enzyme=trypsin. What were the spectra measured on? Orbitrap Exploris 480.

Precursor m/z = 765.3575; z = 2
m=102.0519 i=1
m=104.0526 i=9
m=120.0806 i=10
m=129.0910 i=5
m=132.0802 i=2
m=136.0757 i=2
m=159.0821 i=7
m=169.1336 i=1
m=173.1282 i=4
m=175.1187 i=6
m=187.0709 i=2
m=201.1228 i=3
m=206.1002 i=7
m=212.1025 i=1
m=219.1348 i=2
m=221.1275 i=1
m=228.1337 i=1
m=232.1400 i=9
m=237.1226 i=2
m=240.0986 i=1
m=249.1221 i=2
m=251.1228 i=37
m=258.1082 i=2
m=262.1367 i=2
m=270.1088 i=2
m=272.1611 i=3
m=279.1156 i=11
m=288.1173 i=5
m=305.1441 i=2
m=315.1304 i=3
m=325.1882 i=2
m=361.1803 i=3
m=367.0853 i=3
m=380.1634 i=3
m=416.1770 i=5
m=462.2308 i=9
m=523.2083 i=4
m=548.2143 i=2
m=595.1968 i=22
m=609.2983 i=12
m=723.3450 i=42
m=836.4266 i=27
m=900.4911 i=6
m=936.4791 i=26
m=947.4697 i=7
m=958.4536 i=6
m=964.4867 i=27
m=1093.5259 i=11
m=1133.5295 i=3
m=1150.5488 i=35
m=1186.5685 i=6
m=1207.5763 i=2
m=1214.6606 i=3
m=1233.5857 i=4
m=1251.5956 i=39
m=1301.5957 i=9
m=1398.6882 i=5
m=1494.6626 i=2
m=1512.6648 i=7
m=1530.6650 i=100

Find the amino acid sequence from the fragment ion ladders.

Neutral mass 1528.700 Da (precursor m/z 765.3575, 2+).

y fragments, read from the C-terminus, starting with one water and one proton (19.018):
y1 175.1187: +156.1009 = R
y2 232.1400: +57.0213 = G
y3 361.1803: +129.0403 = E
y4 462.2308: +101.0505 = T
y5 609.2983: +147.0675 = F
y6 723.3450: +114.0467 = N
y7 836.4266: +113.0816 = L/I
y8 964.4867: +128.0601 = Q
y9 1093.5259: +129.0392 = E
y10 1150.5488: +57.0229 = G
y11 1251.5956: +101.0468 = T
Final y -> MH+: 278.11 = a gap that could be F + M

b ions: N-terminus first, starting mass one proton (1.007):
b2 279.1156: +278.1083 = a gap that could be D + Y, or F + M
b3 380.1634: +101.0478 = T

Sequence with mass gaps: {278.1083}TGEQLNFTEGR. Mass does not tell L from I, so L stands for either.

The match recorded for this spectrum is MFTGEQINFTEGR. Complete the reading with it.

278.1083 Da is MF, whose residues add up to 278.109.
The whole peptide comes to 1528.698 Da, against 1528.700 measured.

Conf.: confident, 99%
Annotation:
m/z 175.1187: y1
m/z 232.1400: y2
m/z 361.1803: y3
m/z 462.2308: y4
m/z 609.2983: y5
m/z 723.3450: y6
m/z 836.4266: y7
m/z 964.4867: y8
m/z 1093.5259: y9
m/z 1150.5488: y10
m/z 1251.5956: y11
m/z 279.1156: b2
m/z 380.1634: b3
m/z 1133.5295: y10-NH3
m/z 1233.5857: y11-H2O
m/z 548.2143: b5-H2O
m/z 251.1228: a2
m/z 187.0709: internal-GE
m/z 221.1275: internal-FT-CO
m/z 228.1337: internal-IN
m/z 240.0986: internal-EQ-H2O
m/z 249.1221: internal-FT
m/z 258.1082: internal-EQ
m/z 270.1088: internal-TGE-H2O
m/z 288.1173: internal-TGE
m/z 315.1304: internal-GEQ
m/z 416.1770: internal-TGEQ
m/z 104.0526: immonium M
m/z 120.0806: immonium F